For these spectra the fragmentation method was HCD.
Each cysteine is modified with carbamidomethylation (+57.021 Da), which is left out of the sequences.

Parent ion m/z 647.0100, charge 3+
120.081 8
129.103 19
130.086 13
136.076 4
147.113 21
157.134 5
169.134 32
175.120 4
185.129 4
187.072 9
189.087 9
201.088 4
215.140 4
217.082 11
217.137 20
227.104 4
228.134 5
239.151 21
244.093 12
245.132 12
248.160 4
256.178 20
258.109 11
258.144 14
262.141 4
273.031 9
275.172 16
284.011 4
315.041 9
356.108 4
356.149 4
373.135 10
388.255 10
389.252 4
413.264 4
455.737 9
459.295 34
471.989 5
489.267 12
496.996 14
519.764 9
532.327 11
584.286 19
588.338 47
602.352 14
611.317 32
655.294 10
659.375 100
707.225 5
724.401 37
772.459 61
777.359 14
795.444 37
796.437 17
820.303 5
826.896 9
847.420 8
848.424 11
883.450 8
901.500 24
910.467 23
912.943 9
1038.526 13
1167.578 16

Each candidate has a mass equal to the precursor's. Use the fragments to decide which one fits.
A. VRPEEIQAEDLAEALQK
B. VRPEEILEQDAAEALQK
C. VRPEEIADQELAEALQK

VRPEEIADQELAEALQK, listed as C.

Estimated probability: 0.99
Peaks accounted for: 147.113 y1, 275.172 y2, 388.255 y3, 459.295 y4, 588.338 y5, 659.375 y6, 772.459 y7, 901.500 y8, 256.178 b2, 611.317 b5, 724.401 b6, 795.444 b7, 910.467 b8, 455.737 b8^2, 1038.526 b9, 519.764 b9^2, 1167.578 b10, 584.286 b10^2, 129.103 y1-18, 130.086 y1-17, 258.144 y2-17, 239.151 b2-17, 157.134 internal IA-28, 185.129 internal IA, 187.072 internal AD, 201.088 internal AE, 227.104 internal PE, 244.093 internal DQ, 258.109 internal QE, 356.149 internal PEE, 373.135 internal DQE, 655.294 internal PEEIAD